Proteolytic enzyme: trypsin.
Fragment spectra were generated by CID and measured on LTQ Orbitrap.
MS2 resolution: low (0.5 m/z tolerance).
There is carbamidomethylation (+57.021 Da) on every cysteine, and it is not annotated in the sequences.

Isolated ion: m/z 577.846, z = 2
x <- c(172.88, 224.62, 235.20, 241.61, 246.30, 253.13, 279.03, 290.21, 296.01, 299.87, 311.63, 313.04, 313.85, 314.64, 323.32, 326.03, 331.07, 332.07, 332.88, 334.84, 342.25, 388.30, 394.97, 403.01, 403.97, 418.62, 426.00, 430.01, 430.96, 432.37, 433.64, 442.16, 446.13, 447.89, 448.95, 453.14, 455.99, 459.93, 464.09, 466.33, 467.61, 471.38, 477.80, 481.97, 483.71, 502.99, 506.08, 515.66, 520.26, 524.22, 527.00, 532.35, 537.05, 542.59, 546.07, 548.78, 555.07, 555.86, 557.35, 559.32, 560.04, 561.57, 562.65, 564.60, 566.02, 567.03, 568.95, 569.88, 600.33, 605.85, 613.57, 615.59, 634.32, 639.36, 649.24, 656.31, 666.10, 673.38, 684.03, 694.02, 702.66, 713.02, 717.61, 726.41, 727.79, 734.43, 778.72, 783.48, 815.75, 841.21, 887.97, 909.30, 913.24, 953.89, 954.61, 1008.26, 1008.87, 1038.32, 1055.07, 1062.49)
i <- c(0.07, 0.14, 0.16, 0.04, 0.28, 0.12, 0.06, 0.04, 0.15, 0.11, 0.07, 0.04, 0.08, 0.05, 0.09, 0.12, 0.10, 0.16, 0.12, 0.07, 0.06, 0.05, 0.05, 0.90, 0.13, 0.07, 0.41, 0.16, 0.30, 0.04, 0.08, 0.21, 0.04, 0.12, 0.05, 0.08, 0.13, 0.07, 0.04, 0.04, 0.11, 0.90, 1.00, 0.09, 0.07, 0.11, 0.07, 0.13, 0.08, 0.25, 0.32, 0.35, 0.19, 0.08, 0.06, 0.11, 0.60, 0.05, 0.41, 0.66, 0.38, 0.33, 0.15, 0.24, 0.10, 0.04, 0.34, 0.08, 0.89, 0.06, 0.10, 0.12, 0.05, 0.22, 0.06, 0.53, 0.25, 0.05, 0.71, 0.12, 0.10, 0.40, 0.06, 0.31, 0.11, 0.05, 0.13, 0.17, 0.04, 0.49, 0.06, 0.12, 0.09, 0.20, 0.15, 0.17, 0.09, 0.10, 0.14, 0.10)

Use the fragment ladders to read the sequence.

With m/z 577.846 and charge 2+, the precursor has a neutral mass of 1153.677 Da.

In the y series, reading runs from the C-terminus and begins at water plus a proton (19.018):
y(n) 471.38: +452.36 = an open gap
y(n) 600.33: +128.95 = E
y(n) 713.02: +112.69 = L/I
y(n) 841.21: +128.19 = K/Q
y(n) 954.61: +113.40 = L/I
What is left from the last y ion to MH+: 200.07 = a gap that could be A + E, or L/I + S, or T + V

b series, read from the N-terminus, beginning at a proton (1.007):
b(n) 313.85: +312.84 = an open gap
b(n) 442.16: +128.31 = K/Q
b(n) 555.07: +112.91 = L/I
b(n) 684.03: +128.96 = E
b(n) 909.30: +225.27 = a gap that could be K/Q + P
b(n) 1008.26: +98.96 = V
Interval from the last b ion to the full peptide (MH+ less H2O): 128.41 = K/Q

Reading, N- to C-terminus: <200.07>L(K/Q)LE<225.27>V(K/Q) (unresolved stretches are given as masses). Mass does not tell L from I, so L stands for either.

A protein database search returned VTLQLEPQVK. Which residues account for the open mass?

Gap 200.07 -> VT (200.116)
Gap 225.27 -> PQ (225.111)
Its calculated mass is 1153.671 Da, and the precursor gives 1153.677.

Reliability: confident
Fragment ions: a2 (172.88) | b3-H2O (296.01) | b3 (313.85) | b4 (442.16) | y4-H2O (453.14) | y4 (471.38) | y8++ (477.80) | b5-H2O (537.05) | b5 (555.07) | precursor-H2O++ (568.95) | y5 (600.33) | b6-H2O (666.10) | b6 (684.03) | y6 (713.02) | y7 (841.21) | b8 (909.30) | y8 (954.61) | b9 (1008.26)